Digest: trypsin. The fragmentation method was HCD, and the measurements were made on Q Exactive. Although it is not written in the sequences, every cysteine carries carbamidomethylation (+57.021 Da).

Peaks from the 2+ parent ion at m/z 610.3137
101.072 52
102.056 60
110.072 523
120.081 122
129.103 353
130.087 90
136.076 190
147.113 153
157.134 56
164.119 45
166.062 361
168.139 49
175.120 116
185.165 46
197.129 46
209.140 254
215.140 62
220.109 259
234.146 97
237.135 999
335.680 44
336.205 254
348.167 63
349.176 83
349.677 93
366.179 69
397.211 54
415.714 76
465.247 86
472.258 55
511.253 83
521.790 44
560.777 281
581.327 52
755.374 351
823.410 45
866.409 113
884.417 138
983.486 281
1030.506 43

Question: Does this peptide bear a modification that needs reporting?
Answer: No modifications to list.

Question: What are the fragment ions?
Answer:
147.113  y1 +K
234.146  y2 +S
397.211  y3 +Y
511.253  y5 +GG
755.374  y7 +PF
884.417  y8 +E
983.486  y9 +V
560.777  y10²⁺ +H
237.135  b2 +VH
336.205  b3 +V
465.247  b4 +E
823.410  b8
129.103  y1-H2O
130.087  y1-NH3
866.409  y8-H2O
209.140  a2
348.167  internal HVE-H2O
366.179  internal HVE
102.056  imm E
110.072  imm H
120.081  imm F
136.076  imm Y

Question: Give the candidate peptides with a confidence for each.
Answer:
1. VHVEPFGGYSK (99%)

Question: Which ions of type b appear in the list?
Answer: b2, b3, b4 and b8.

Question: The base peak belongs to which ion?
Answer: m/z 237.135 represents b2, namely the first 2 residues (VH), charge 1+.